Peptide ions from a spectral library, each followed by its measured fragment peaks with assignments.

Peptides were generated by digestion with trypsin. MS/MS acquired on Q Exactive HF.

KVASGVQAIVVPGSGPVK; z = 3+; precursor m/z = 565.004
```text
101.071 13 "immonium Q"
102.055 8
104.053 5
110.071 15
120.080 13
129.065 5
129.101 21 "y1-H2O+"
130.086 9 "y1-NH3+"
136.075 15
147.112 14 "y1+"
155.081 5 "internal-PG"
157.133 5
159.076 5 "internal-AS"
159.091 8
169.133 8 "internal-VP-CO"
175.118 37
185.164 5
192.068 17
196.143 32
197.127 6 "internal-VP"
198.086 4
210.024 7
211.178 14
224.040 14
224.138 11
230.113 6
244.091 6
251.149 15
264.071 7
279.082 5
321.185 18 "y7++"
335.696 10 "b7++"
343.233 6 "y3+"
371.214 17 "b8++"
400.258 6 "y4+"
401.284 5
467.260 6
472.322 6
487.288 8 "y5+"
491.235 11
495.254 5 "internal-PGSGPV"
530.176 5
540.236 6
542.328 11 "b6+"
544.312 17 "y6+"
556.766 9
559.354 23
590.302 14
630.388 17
641.359 100 "y7+"
670.386 15 "b7+"
684.279 6
700.274 5
705.325 5
714.451 6
740.427 20 "y8+"
741.425 49 "b8+"
758.445 5
819.378 6
839.504 15 "y9+"
840.489 9
854.508 17 "b9+"
906.403 25
953.570 9 "b10+"
```
Assignment confidence: confident

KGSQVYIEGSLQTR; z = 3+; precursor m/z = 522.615
```text
101.071 5 "immonium Q"
102.055 13 "immonium E"
104.016 12
104.071 18
110.071 6
120.081 6
129.102 20
136.075 58 "immonium Y"
143.081 14
147.112 8
158.092 5 "y1-NH3+"
159.076 4
160.060 8
167.055 4
173.128 6
175.118 26 "y1+"
176.037 6
179.037 9
181.096 6
187.071 14
190.035 8
192.068 11
199.180 8
208.107 8
209.091 7
210.025 14
211.009 57
224.040 100
226.036 36
249.159 5
276.166 12 "y2+"
278.051 13
280.047 5
296.061 38
298.057 17
300.061 9
301.059 12
314.071 11
387.196 6 "y3-NH3+"
401.214 8 "b4+"
404.225 26 "y3+"
472.286 6 "a5+"
482.274 5 "b5-H2O+"
483.258 6 "b5-NH3+"
500.283 41 "b5+"
512.765 43
517.315 12
518.275 8
604.341 11 "y5+"
630.357 7
631.359 11
635.350 7 "a6+"
643.352 6 "y6-H2O+"
645.336 7 "b6-H2O+"
661.361 60 "y6+"
663.345 43 "b6+"
772.394 13 "y7-H2O+"
776.428 16 "b7+"
790.403 43 "y7+"
803.409 5
816.413 5
817.422 15
903.486 11 "y8+"
916.498 5
```
Assignment confidence: confident

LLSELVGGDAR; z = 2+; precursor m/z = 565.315
```text
101.071 8
102.055 9 "immonium E"
104.016 8
110.071 31
120.080 30
127.050 6
129.102 41
130.049 8
130.086 13
136.075 27
141.102 14
143.118 8
147.076 6
147.112 17
158.092 7 "y1-NH3+"
159.091 7
167.019 6
169.097 15
175.118 35 "y1+"
183.149 7
185.165 6
187.143 8
192.068 6
197.128 6
199.180 41 "a2+"
201.123 22
210.932 8
217.081 8
221.128 6
224.040 16
227.174 13 "b2+"
228.134 6
240.133 6
242.149 6
246.155 32 "y2+"
251.150 6
269.087 8
270.071 17
270.144 7
281.087 7
286.149 9
298.121 8
299.098 6
303.177 8
327.091 17
330.163 11 "internal-LSE"
385.219 6
394.171 29
402.245 14
411.198 9
412.180 8
457.244 7
465.209 8
475.224 26 "y5+"
514.295 7
549.313 23
574.291 26 "y6+"
620.350 48
674.359 8
687.376 17 "y7+"
691.386 100
816.418 8 "y8+"
861.494 15
903.449 48 "y9+"
```
Assignment confidence: confident

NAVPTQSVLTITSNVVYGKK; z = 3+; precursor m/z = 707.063
```text
101.071 15 "immonium Q"
110.071 16
120.081 13
129.102 30 "y1-H2O+"
130.086 9 "y1-NH3+"
136.076 15 "immonium Y"
141.065 17
145.097 24
147.112 15 "y1+"
158.092 70 "a2+"
171.112 8 "internal-AV"
173.091 25
175.118 17
181.096 8
186.087 82 "b2+"
186.122 16 "internal-GK"
187.071 7
192.067 14
210.024 9
224.040 100
226.036 23
226.118 39
244.128 9
267.145 12 "b3-H2O+"
268.128 23 "b3-NH3+"
278.097 14
284.123 8
285.155 83 "b3+"
297.155 8
306.093 15
309.155 27 "internal-PTQ-H2O"
314.152 9
315.162 8
327.165 28 "internal-PTQ"
332.229 14 "y3+"
349.188 12 "internal-YGK"
396.185 20
414.196 18 "internal-PTQS"
445.116 10
485.267 8
495.281 19
513.268 12 "internal-PTQSV"
594.367 17 "y5+"
626.345 11
697.804 15
700.360 36
709.389 14
719.406 24
788.891 10
810.453 7 "y15-NH3++"
822.464 8
837.415 9
874.452 9
894.503 14 "y8+"
918.018 13 "y17++"
918.511 18 "y17++ isotope"
994.551 12 "y19-NH3++"
995.545 43 "y9+"
1019.559 16
1107.601 9 "b11-NH3+"
1108.636 24 "y10+"
1209.680 39 "y11+"
1322.766 41 "y12+"
1508.846 11
```
Assignment confidence: confident